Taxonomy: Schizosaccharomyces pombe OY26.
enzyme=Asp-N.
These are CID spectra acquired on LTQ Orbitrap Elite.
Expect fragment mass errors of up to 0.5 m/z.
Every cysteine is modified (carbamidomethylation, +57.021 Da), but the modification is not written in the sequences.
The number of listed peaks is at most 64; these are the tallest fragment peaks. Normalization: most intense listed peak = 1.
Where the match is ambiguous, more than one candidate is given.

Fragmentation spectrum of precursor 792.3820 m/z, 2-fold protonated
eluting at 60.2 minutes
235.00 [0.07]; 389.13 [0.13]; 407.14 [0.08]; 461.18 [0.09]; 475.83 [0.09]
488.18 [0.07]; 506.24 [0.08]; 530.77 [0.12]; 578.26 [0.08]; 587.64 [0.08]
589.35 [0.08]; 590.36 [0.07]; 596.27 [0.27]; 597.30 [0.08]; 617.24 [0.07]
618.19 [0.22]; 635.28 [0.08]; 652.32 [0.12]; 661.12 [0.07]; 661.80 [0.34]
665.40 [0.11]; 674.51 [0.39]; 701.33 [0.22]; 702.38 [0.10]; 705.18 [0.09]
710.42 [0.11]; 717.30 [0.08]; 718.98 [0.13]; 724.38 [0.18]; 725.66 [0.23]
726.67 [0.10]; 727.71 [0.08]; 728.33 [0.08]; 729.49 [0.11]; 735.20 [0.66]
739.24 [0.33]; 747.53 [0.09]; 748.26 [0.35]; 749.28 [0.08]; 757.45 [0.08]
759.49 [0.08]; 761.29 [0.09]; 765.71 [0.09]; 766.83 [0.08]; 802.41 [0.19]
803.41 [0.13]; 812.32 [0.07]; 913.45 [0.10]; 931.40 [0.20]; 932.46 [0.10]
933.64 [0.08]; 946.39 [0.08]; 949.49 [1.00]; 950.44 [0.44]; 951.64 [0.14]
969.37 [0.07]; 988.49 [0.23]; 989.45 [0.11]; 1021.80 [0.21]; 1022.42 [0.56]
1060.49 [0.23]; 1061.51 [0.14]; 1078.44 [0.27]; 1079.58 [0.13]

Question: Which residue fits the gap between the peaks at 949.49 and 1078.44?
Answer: The gap is 128.95, which matches glutamate (E), residue mass 129.04.

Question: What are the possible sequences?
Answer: DFSGVEPKKPSYTE - 99%

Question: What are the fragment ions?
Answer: 949.49 y8, 735.20 y13 2+, 950.44 y8 isotope, 661.80 y12 2+, 596.27 y5, 1078.44 y9, 988.49 b9, 1060.49 y9-H2O, 724.38 y6, 1079.58 y9 isotope, 389.13 b4-H2O, 989.45 b9 isotope, 578.26 y5-H2O, 589.35 y10 2+, 407.14 b4, 597.30 y5 isotope, 506.24 b5, 635.28 b6, 235.00 a2, 488.18 b5-H2O, 617.24 b6-H2O

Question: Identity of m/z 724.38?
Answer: Assignment for m/z 724.38: y6, i.e. the last 6 residues (KPSYTE), charge 1+.

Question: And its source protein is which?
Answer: Probable pyruvate dehydrogenase protein X component, mitochondrial (SPCC1259.09c, O94709), residues 228 to 241.

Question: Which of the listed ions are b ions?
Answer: b4, b5, b6 and b9.

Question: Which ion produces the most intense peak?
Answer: The peak at m/z 949.49 is assigned to y8, which represents the last 8 residues (PKKPSYTE), charge 1+.